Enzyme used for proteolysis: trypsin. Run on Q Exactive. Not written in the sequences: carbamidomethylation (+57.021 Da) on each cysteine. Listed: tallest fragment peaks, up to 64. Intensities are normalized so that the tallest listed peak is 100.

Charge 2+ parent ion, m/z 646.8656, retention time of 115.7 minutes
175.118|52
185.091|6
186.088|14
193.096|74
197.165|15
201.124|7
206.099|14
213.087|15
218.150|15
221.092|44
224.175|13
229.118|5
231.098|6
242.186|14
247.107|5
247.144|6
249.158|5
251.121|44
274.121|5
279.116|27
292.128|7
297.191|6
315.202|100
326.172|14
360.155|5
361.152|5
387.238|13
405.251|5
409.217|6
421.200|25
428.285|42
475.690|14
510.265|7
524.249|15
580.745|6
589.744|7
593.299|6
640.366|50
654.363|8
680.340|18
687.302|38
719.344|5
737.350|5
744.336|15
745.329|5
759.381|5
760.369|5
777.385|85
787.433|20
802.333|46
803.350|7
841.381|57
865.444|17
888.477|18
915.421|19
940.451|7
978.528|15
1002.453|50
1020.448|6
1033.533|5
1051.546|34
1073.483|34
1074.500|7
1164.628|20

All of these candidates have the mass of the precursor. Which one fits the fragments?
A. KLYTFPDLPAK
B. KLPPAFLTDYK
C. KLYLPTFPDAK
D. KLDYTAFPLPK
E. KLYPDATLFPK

Answer: A
Ion matches (b and y): 12 for A, 3 for B, 6 for C, 4 for D and 5 for E.

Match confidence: confident
Peak assignments:
  315.20 y3+
  640.37 y6+
  428.29 y4+
  1051.55 y9+
  787.43 y7+
  1164.63 y10+
  888.48 y8+
  865.44 b7+
  978.53 b8+
  218.15 y2+
  326.17 internal PDL
  242.19 b2+
  224.18 b2-H2O+
  387.24 b3-H2O+
  201.12 y2-NH3+
  297.19 y3-H2O+
  405.25 b3+
  1033.53 y9-H2O+
  360.16 internal FPD
Apparently also in the isolation window: MFITEGAANYPSM(ox)TAYR, 3+, precursor 646.96. Ions: y1+ 175.12, b2+ 279.12, y3+ 409.22, y4+ 510.27, y6+ 744.34, y7+ 841.38